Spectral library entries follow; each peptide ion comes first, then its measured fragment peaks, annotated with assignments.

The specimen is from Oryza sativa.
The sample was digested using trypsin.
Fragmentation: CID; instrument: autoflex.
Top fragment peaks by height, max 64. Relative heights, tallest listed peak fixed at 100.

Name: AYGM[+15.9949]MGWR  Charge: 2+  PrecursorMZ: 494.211
240.137 3
271.690 5
292.109 2
292.125 6 b3
350.681 4
361.205 3 y2
368.128 5 YGM[+15.9949] internal
376.715 3
388.201 8
412.131 4
415.156 3
418.227 9 y3
418.257 3
435.208 3
437.711 3
444.796 2
445.245 2
448.131 3
453.165 2
463.681 3
464.187 3
466.620 3
466.941 3
467.249 3
473.263 3
474.220 3
477.701 4
485.307 3
499.927 2
517.066 3
531.298 7
531.321 4
546.261 3
546.776 3
549.186 3
549.227 4
549.256 23 y4
549.286 8
563.307 8
601.278 4
602.754 3
605.272 3
610.332 6
610.854 3
612.823 3
616.271 2
632.240 5
632.306 3
667.339 2
672.387 3
678.339 5
689.243 5
689.314 44
691.359 2
696.295 20 y5
711.379 3
711.397 3
753.320 100 y6
754.359 4
775.392 24
852.370 6
852.388 5 y7-CH4SO
916.401 6
952.369 6
Conf.: 90%

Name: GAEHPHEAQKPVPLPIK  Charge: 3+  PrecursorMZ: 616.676
357.246 3 y3
359.483 3
395.168 7 b4
471.237 3
480.132 3
489.756 2
520.236 3
530.611 3
534.748 7 b10-NH3^2
551.187 4
564.203 3
567.267 3
567.372 9
567.396 6 y5
569.817 3
573.989 4 y15^3
581.640 5
582.319 3
607.270 3
629.266 6
641.310 3 b12^2
641.804 3
660.296 3
661.342 4
666.452 3 y6
675.351 3
691.289 5
691.361 7
692.302 4
745.372 5
746.389 4 b14^2
753.280 5
763.505 25 y7
764.476 5
767.328 3
803.417 3
825.406 5
829.338 4
838.359 3
850.458 5
892.583 4
931.427 3
957.414 18 b9
957.424 5
1067.244 3
1085.518 17 b10
1129.418 5
1214.488 4
1214.566 7
1231.600 30
1232.539 16
1233.757 10
1253.631 3
1453.858 22 y13
1454.933 3
1463.795 4
1491.746 5 b14
1491.815 8
1590.918 8 y14
1630.813 3
1701.921 7 b16
1719.868 3
1719.883 3
1848.012 100 p
Conf.: 99%

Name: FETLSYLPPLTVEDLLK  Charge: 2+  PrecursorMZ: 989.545
277.118 3 b2
277.131 2
360.155 4 b3-H2O
378.154 2
378.167 6 b3
447.224 2
447.234 2
473.239 7 b4-H2O
477.274 2 LSYL internal
491.247 7 b4
542.259 2
550.289 2 a5
560.273 5 b5-H2O
560.304 2
577.257 3
578.280 7 b5
578.318 5
592.239 4
604.333 2
610.251 5
617.352 2 y5
622.286 2
640.296 2
673.358 2
689.348 3
691.360 2
695.338 3
696.319 2
705.319 13
707.363 8
713.351 4 a6
716.404 3
723.295 2
723.332 21 b6-H2O
725.386 2
741.345 18 b6
752.381 4
767.399 2
791.395 3
808.425 2
809.411 3
817.459 3 y7
817.493 2
818.364 2
818.405 8
826.432 11 a7
836.331 3
836.377 6
836.418 26 b7-H2O
854.383 6
854.430 35 b7
951.490 2 b8
1027.603 7 y9
1124.655 100 y10
1125.485 3
1237.642 2
1237.739 15 y11
1400.796 5
1400.807 5 y12
1487.838 5 y13
1488.785 2
1701.971 3 y15
1960.068 6
1978.075 30 p
Conf.: 99%